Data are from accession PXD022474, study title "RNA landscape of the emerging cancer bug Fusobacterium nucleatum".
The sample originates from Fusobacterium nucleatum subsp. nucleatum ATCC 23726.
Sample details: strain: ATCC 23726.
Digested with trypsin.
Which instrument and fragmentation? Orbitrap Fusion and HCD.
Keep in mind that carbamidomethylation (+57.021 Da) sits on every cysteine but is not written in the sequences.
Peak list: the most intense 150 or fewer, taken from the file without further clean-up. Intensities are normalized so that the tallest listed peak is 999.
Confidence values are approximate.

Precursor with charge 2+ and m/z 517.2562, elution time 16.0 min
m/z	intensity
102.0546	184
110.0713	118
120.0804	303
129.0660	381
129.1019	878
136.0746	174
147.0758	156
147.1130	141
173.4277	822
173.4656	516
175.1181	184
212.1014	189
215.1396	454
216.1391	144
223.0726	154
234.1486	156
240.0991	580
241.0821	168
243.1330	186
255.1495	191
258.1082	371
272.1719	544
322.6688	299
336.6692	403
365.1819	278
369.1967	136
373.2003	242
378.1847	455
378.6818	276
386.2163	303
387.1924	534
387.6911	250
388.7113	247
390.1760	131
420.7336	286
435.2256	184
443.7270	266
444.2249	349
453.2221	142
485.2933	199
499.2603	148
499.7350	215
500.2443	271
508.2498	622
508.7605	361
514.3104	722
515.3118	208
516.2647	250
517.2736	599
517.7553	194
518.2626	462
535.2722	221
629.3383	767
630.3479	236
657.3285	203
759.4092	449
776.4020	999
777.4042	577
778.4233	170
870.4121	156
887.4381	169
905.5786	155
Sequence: EQFDKNPR - 0.99
Modifications: none
Elemental formula: C44H68N14O15
Calculated monoisotopic mass: 1032.4989 Da
Mass error: -1.0 ppm
Bond coverage: 6 of 7
Protein: TonB-dependent receptor plug domain protein (HMPREF0397_0113, D5RA78)
Measured neutral mass: 1032.498 Da
Residues the ladder does not order: E1-Q2
Fragment annotation:
175.1181: y1
272.1719: y2
386.2163: y3
514.3104: y4
629.3383: y5
776.4020: y6
388.7113: y6++
258.1082: b2
255.1495: y2-NH3
887.4381: y7-NH3
443.7270: y7-H2O++
444.2249: y7-NH3++
240.0991: b2-H2O
241.0821: b2-NH3
102.0546: a1
508.2498: parent-H2O++
212.1014: internal NP
120.0804: immonium F
515.3118: y4 13C
777.4042: y6 13C